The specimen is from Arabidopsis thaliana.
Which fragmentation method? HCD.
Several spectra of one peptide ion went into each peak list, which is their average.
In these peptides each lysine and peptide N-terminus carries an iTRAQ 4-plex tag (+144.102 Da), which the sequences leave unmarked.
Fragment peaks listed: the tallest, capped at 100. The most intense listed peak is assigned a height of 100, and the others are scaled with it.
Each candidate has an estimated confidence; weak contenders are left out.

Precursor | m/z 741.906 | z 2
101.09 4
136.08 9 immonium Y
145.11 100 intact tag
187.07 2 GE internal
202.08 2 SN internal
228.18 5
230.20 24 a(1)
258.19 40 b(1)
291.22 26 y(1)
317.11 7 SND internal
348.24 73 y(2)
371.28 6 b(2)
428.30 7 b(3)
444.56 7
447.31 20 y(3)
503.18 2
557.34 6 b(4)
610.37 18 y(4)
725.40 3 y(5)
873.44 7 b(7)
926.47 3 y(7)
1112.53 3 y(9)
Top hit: LIGESNDYVGK
Assignment confidence: very strong
PTMs: only the fixed ones
Molecular formula: C60[13C]6H107N15[15N]2O21
Bonds covered: 9 of 10
Protein match: Ferredoxin-dependent glutamate synthase 1, chloroplastic/mitochondrial (GLU1, Q9ZNZ7)
Species: Arabidopsis thaliana